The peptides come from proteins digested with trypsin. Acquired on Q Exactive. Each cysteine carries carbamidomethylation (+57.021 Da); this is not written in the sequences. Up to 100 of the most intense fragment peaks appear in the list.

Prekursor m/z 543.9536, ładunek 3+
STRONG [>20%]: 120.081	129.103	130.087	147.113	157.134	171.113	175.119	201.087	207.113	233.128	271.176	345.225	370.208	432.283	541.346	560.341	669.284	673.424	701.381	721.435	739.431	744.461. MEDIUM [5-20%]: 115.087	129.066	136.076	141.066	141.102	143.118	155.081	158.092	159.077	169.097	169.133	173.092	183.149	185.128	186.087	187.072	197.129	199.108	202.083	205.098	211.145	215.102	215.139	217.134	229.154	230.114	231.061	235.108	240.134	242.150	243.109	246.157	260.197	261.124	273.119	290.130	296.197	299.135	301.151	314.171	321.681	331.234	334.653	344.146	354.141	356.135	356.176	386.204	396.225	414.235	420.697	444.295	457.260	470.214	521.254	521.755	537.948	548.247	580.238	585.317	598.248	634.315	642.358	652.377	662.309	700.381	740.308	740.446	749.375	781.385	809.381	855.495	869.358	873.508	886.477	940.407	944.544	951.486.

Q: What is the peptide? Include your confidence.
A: QGGEKDAAEALQTALK
How sure: 0.99
Other contenders: none close

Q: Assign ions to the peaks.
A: y1-H2O (129.103); y1-NH3 (130.087); y1 (147.113); a2 (158.092); b2 (186.087); b3 (243.109); y2 (260.197); b6-H2O^2+ (299.135); QTA internal (301.151); EAL internal (314.171); y3 (331.234); b7-H2O^2+ (334.653); b4-H2O (354.141); KDAA internal (386.204); ALQT internal (414.235); y4 (432.283); b10-H2O^2+ (470.214); parent-H2O^3+ (537.948); y5 (560.341); b6-NH3 (598.248); b7-NH3 (669.284); y6 (673.424); y7 (744.461); y8-H2O (855.495); b9-NH3 (869.358); y8 (873.508); b10-NH3 (940.407); y9 (944.544)
Apparently also in the isolation window: FGANSAIDDPTPVVAR (3+, m/z 543.95): y1 (175.119); b2 (205.098); y2 (246.157); y3 (345.225); y4 (444.295); y5 (541.346); b6 (548.247)